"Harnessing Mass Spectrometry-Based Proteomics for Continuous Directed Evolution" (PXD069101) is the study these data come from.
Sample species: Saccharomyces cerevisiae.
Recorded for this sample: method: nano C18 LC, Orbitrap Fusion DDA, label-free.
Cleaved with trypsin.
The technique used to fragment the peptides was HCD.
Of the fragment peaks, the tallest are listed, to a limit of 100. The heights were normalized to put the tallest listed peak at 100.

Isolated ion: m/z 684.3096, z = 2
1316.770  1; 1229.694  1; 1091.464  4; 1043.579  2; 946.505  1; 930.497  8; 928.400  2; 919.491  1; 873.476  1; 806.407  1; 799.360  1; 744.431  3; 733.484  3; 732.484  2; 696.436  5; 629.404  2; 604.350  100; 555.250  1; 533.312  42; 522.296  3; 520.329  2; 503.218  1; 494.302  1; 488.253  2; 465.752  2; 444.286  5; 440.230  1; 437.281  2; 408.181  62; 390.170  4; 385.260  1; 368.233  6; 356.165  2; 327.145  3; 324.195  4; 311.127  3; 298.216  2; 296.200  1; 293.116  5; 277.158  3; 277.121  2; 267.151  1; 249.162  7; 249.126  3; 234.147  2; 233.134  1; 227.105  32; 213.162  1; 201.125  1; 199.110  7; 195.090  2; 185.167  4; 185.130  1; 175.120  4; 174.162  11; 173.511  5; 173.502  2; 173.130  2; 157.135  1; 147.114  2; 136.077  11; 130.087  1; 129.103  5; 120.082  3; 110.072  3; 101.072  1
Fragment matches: 327.145 y3 +HGN, 440.230 y4 +L, 799.360 y7 +NNM, 1091.464 y9 +YE, 277.158 b2 +YL, 928.400 b7, 249.162 a2, 110.072 Imm-H, 136.077 Imm-Y
Leading candidate: YLYENNMLHGN (confidence 0.25)
Neutral mass: 1366.605 Da